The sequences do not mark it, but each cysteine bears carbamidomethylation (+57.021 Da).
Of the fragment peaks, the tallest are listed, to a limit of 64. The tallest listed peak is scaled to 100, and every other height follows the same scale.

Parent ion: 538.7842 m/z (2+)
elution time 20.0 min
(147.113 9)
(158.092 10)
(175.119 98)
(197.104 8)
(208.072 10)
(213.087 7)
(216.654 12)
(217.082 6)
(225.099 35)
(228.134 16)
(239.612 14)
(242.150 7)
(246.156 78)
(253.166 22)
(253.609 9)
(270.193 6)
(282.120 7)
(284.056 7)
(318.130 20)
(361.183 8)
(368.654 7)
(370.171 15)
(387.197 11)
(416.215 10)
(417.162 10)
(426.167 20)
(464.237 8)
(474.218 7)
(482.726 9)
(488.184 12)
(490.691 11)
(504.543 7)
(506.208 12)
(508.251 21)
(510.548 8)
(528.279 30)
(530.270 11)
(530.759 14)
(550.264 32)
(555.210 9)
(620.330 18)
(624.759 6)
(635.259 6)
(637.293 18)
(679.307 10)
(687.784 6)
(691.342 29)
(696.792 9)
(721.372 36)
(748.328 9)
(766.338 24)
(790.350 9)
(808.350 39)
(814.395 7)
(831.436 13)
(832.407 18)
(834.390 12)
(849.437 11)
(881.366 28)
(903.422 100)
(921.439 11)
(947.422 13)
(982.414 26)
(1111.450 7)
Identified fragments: 147.113 -> y1 +K | 464.237 -> y4 +DTT | 620.330 -> y6 +GV | 721.372 -> y7 +T | 361.183 -> y7^2+ | 849.437 -> y8 +Q | 228.134 -> b3 +GAV | 831.436 -> y8-H2O | 832.407 -> y8-NH3 | 416.215 -> y8-H2O^2+ | 530.270 -> prec-NH3^2+
Assignment: GAVQTGVDTTK (prob. 0.90)
Modifications: none; Chemical formula: C44H77N13O18; Theoretical neutral mass: 1075.5510 Da; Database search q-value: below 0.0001; Protein match: Perilipin-4 (PLIN4, A0A3Q1LS93); Neutral mass: 1075.554 Da

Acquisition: Origin (species): Bos taurus. Peptides were produced with trypsin as the protease. Instrument: Q Exactive; fragmentation: HCD.